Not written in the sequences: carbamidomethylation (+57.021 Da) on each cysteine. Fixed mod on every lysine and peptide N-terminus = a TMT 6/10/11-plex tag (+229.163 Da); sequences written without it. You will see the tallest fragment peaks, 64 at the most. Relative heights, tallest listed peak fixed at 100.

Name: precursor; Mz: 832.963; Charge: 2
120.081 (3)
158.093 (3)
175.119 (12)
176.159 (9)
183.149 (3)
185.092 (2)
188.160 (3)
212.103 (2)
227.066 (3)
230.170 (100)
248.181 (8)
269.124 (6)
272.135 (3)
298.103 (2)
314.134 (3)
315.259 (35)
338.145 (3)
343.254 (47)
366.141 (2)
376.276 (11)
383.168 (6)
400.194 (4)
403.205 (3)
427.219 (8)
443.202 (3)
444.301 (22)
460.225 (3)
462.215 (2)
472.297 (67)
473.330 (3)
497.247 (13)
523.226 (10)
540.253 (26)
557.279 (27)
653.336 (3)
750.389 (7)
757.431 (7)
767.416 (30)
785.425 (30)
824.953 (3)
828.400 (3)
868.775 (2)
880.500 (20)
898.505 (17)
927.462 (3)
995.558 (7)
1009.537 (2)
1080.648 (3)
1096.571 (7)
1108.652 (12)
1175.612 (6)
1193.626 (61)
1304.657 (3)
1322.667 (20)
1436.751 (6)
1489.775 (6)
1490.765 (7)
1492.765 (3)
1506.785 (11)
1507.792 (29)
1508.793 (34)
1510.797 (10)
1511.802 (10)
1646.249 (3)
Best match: IEPSELPLPGGGNR (firm)
Chemical formula: C70[13C]4H122N19[15N]O23
Calculated monoisotopic mass: 1663.9096 Da
Bond coverage: 11 of 13
Species: Homo sapiens
Residues the ladder does not order: G11-N13
What each peak is: 230.170 = tag ion | 472.297 = b2 | 1193.626 = y12 | 343.254 = b1 | 315.259 = a1 | 767.416 = y8 | 785.425 = b5 | 557.279 = y6 | 540.253 = y6-NH3 | 444.301 = a2 | 1322.667 = y13 | 880.500 = y9 | 898.505 = b6 | 175.119 = y1 | 1108.652 = b8 | 427.219 = PSEL internal | 750.389 = y8-NH3 | 1096.571 = y11 | 757.431 = a5 | 995.558 = b7 | 269.124 = PGGG internal | 383.168 = PGGGN internal | 1175.612 = y12-H2O | 158.093 = y1-NH3 | 272.135 = y2-NH3 | 403.205 = y4 | 653.336 = y7-NH3 | 1080.648 = a8 | 1304.657 = y13-H2O | 443.202 = y5-NH3 | 314.134 = EPS internal | 460.225 = y5 | 185.092 = PS internal | 212.103 = PGG internal | 1009.537 = y10

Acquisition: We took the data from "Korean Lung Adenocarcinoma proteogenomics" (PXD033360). The sample comes from Homo sapiens. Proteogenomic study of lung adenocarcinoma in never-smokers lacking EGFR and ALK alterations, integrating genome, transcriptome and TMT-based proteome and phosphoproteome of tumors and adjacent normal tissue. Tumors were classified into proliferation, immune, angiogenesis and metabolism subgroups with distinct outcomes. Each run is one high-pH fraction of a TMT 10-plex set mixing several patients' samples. Experimental condition: material: lung tissue; clinical group: never-smoker lung adenocarcinoma without EGFR or ALK alteration; extract: tryptic peptides, high-pH reversed-phase fraction, global proteome; fraction: 14. Peptides were generated by digestion with trypsin. These are HCD spectra acquired on Q Exactive.